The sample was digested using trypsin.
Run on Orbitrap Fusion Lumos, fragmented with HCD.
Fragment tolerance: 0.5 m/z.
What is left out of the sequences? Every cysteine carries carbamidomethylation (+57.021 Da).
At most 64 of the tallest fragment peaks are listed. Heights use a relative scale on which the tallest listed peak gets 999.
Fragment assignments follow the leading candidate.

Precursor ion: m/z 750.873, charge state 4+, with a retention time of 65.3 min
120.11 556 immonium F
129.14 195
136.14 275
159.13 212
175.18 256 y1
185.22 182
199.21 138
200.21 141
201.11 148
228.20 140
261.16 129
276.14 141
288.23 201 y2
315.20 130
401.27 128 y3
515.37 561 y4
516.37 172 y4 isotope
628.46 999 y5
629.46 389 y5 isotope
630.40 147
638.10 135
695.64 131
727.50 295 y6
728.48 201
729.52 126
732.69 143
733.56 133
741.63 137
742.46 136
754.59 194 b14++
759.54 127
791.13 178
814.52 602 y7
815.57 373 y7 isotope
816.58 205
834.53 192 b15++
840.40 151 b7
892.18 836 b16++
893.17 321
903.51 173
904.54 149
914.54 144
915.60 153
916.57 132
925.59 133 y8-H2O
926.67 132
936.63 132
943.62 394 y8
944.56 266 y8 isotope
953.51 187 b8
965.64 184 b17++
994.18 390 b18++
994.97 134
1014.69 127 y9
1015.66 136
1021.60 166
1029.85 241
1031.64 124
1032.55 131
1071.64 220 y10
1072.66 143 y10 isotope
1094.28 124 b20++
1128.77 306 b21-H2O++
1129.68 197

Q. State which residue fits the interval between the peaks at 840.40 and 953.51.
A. The observed gap, 113.11, agrees with the residue mass of leucine or isoleucine (L/I), 113.08.

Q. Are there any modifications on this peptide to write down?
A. None.

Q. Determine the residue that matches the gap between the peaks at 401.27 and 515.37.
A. The step is 114.10; asparagine (N) has residue mass 114.04 and matches it.

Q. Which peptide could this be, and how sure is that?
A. SDEEIEHIKQGAAVCDFGAESVLNLIR
Conf.: near certain, 99%